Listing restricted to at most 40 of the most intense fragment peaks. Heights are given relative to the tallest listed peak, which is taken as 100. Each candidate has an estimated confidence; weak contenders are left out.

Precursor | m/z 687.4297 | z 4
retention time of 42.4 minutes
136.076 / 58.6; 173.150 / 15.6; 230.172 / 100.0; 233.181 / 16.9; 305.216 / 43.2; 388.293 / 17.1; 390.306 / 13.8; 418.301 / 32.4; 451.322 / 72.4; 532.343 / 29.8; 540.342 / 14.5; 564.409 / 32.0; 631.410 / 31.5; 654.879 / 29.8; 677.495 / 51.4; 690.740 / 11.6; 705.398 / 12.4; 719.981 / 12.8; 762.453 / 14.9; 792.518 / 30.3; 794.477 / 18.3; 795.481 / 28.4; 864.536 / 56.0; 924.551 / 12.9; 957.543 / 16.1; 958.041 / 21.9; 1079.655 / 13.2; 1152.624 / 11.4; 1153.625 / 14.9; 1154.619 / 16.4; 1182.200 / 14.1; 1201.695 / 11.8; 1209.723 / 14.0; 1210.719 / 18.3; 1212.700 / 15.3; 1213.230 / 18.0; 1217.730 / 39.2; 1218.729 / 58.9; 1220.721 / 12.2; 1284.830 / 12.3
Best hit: [TMTpro]-LNK[TMTpro]DNDTLK[TMTpro]DLLK[TMTpro] 0.99
Modifications: a TMTpro tag on the N-terminus, a TMTpro tag on K3, a TMTpro tag on K9 and a TMTpro tag on K13 | Formula: C98[13C]28H216N22[15N]8O35 | Mass error: +5.5 ppm | Matched intensity: 36% | Bond coverage: 9 of 12 | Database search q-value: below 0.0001 | Source protein: Golgi reassembly-stacking protein 2 (Gorasp2, Q99JX3) | Organism: Mus musculus | Residues whose order the peaks leave open: K3-D4, N5-D6, L8-K9
Fragment ions:
- y1 +K[TMTpro], 451.322
- y2 +L, 564.409
- y3 +L, 677.495
- y4 +D, 792.518
- y7 2+ +TLK[TMTpro], 719.981
- b1 +[TMTpro]-L, 418.301
- b2 +N, 532.343
- b4 2+ +K[TMTpro]D, 540.342
- b6 2+ +ND, 654.879
- b7 2+ +T, 705.398
- b10 3+ +LK[TMTpro]D, 690.740
- a1, 390.306
- cleaved tag, 305.216

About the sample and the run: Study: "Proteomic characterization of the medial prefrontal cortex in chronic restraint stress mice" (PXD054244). Sample source (organism): Mus musculus. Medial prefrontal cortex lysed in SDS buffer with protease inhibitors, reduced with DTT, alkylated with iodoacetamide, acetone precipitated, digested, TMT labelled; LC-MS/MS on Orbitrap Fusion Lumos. Digestion was done with trypsin. Instrument of acquisition: Orbitrap Fusion Lumos.